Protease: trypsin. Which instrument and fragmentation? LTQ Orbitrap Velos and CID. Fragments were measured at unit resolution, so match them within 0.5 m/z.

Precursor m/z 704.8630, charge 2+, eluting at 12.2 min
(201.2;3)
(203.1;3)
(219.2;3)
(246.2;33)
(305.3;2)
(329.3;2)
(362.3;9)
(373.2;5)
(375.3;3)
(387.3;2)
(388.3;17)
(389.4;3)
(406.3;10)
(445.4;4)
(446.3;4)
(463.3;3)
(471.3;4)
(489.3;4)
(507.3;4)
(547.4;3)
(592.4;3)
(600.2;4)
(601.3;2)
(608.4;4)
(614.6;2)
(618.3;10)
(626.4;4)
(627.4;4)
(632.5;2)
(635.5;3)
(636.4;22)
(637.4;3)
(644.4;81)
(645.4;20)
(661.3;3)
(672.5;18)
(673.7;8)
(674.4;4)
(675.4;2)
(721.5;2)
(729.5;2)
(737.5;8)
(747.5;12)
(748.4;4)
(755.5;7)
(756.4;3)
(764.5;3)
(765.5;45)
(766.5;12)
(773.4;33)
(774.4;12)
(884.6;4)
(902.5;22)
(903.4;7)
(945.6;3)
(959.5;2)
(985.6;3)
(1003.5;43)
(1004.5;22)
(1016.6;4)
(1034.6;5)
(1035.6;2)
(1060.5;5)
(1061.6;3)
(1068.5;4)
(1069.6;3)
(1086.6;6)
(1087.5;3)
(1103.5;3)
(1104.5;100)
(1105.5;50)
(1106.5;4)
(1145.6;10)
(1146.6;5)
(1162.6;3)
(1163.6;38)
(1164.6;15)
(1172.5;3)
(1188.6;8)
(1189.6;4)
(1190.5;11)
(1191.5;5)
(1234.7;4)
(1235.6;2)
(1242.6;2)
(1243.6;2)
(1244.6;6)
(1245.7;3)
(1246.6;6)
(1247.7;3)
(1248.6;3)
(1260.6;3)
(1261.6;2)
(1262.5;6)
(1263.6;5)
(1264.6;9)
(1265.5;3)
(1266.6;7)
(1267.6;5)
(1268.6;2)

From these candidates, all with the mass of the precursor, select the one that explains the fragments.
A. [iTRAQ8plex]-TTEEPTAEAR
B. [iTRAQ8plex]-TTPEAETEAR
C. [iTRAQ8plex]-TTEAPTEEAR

Answer A: [iTRAQ8plex]-TTEEPTAEAR. Matches (b and y ions) = 16 for A, 9 for B and 12 for C.

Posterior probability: 99%
Fragment annotation: y6 = 644.4; b4 = 765.5; y9 = 1003.5; b8 = 1163.6; y2 = 246.2; y7 = 773.4; b3 = 636.4; y8 = 902.5; y9+i = 1004.5; y6+i = 645.4; b8+i = 1164.6; y7+i = 774.4; b4+i = 766.5; b4-H2O = 747.5; b8-H2O = 1145.6; b3-H2O = 618.3; b1 = 406.3; a4 = 737.5; y8+i = 903.4; y7-H2O = 755.5; b7 = 1034.6; b8-H2O+i = 1146.6; y8-H2O = 884.6; y6-NH3 = 627.4; b2-H2O = 489.3; b2 = 507.3; a3 = 608.4; y4 = 446.3; y6-H2O = 626.4; b9 = 1234.7; b7-H2O = 1016.6; b3+i = 637.4; y3 = 375.3; y5 = 547.4; b6-H2O = 945.6; b7+i = 1035.6; b9+i = 1235.6